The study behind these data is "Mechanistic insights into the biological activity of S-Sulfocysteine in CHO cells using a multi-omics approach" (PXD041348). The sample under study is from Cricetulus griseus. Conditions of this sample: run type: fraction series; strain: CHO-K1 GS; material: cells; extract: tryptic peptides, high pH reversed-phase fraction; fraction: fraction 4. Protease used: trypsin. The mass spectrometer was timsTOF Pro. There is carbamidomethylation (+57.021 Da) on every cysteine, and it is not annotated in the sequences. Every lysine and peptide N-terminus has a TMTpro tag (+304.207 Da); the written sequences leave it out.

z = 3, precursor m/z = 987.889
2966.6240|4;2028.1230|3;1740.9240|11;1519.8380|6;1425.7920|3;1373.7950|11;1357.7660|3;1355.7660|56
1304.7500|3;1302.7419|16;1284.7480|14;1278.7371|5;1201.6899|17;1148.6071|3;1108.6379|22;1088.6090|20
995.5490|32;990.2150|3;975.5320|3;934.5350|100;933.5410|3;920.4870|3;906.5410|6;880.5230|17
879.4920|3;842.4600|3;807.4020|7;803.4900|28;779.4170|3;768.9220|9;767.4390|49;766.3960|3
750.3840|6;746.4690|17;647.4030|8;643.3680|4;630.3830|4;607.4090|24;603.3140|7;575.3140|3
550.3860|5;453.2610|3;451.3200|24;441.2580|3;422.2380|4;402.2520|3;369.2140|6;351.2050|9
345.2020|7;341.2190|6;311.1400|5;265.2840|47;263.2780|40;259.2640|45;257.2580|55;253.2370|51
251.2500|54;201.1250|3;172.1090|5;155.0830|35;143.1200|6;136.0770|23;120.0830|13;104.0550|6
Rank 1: ALGTVGMPGLTAYFGLLDICGVK
Assignment confidence: 99%
Also possible: -
Bond coverage: 17 of 22; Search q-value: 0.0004; Cleavage: one end was not made by the enzyme; Order taken from the database: A1-T4, P8-G9, A12-Y13
Peak annotations: immonium M = 104.0550 | immonium F = 120.0830 | immonium Y = 136.0770 | internal-PG = 155.0830 | internal-TV = 201.1250 | internal-YF = 311.1400 | internal-PGLT = 369.2140 | y_1 = 451.3200 | y_2 = 550.3860 | internal-PGLTAY = 603.3140 | y_3 = 607.4090 | b_4 = 647.4030 | b_5 = 746.4690 | y_4 = 767.4390 | b_6 = 803.4900 | y_5 = 880.5230 | a_7 = 906.5410 | b_7 = 934.5350 | y_6 = 995.5490 | b_9 = 1088.6090 | y_7 = 1108.6379 | b_10 = 1201.6899 | y_9 = 1278.7371 | b_11 = 1302.7419 | b_12-H2O = 1355.7660 | y_10 = 1425.7920 | b_15 = 1740.9240 | y_16 = 2028.1230